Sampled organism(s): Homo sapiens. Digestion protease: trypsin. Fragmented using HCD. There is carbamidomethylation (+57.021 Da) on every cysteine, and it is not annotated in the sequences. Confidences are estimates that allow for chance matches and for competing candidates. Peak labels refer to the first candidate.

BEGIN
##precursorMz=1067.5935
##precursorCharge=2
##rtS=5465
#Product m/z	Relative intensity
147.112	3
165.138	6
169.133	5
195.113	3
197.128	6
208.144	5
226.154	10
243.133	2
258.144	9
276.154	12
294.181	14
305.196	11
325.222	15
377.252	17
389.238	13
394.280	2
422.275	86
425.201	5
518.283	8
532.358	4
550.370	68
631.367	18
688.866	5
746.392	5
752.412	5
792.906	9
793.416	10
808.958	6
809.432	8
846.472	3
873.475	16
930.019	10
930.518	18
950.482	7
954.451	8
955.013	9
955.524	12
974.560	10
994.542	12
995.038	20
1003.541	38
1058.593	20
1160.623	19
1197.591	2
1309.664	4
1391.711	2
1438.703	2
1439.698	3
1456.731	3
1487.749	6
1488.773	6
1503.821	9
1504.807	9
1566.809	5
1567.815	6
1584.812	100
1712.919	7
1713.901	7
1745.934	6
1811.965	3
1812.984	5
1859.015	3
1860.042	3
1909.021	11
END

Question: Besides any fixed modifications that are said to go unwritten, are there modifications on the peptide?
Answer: Nope.

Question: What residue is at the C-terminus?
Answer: Lysine, K.

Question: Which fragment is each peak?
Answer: 147.112: y1; 169.133: PV-CO internal; 195.113: PP internal; 197.128: PV internal; 208.144: b2-H2O; 226.154: b2; 243.133: LE internal; 258.144: y2-H2O; 276.154: y2; 294.181: PPV internal; 305.196: b3-H2O; 325.222: PVK internal; 389.238: y3; 394.280: a4; 422.275: b4; 425.201: PPTE internal; 518.283: y4; 532.358: b5-H2O; 550.370: b5; 631.367: y5; 746.392: y6; 752.412: b14 2+; 792.906: y14 2+; 808.958: b15 2+; 873.475: b16 2+; 930.019: b17 2+; 930.518: b17 2+ M+1; 950.482: y8; 955.013: y17 2+; 974.560: b9; 994.542: b18 2+; 995.038: y18-NH3 2+; 1003.541: y18 2+; 1058.593: p-H2O 2+; 1160.623: y10; 1487.749: y13; 1503.821: b14; 1566.809: y14-H2O; 1567.815: y14-NH3; 1584.812: y14; 1712.919: y15; 1745.934: b16; 1811.965: y16; 1859.015: b17; 1909.021: y17

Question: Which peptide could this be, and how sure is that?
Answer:
* KPPVKPPTEPIGFDLEIEK [confident]